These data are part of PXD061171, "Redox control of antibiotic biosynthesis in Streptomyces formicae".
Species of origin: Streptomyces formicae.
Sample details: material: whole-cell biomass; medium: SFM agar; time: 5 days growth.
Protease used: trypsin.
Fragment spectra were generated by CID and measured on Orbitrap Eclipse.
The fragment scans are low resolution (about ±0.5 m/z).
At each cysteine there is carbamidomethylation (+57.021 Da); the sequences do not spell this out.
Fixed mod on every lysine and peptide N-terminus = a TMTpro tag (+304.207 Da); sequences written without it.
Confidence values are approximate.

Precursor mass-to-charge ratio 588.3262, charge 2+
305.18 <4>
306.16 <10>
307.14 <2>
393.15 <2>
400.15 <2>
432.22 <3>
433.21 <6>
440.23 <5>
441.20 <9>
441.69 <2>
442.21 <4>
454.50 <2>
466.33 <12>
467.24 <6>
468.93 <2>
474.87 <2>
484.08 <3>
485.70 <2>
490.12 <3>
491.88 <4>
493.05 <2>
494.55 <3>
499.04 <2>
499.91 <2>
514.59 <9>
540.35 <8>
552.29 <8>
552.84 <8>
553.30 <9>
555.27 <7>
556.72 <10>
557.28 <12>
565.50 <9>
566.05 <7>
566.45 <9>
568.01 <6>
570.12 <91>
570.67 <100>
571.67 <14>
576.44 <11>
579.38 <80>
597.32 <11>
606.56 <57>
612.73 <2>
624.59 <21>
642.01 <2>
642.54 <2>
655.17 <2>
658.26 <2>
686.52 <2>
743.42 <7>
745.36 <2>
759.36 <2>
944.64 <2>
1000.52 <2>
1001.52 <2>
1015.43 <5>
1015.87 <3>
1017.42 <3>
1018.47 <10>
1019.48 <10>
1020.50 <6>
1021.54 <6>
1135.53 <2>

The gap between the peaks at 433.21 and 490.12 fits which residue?
Delta = 56.91; match: glycine (G) (residue mass 57.02).

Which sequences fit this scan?
  QGPATGQGR (prob. 98%)

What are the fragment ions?
y4-NH3: 400.15
b1: 433.21
b2: 490.12
b3-NH3: 570.12
p-H2O^2+: 579.38
y8: 743.42
b5: 759.36
b8: 1001.52

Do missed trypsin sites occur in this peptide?
None present.

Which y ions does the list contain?
y8.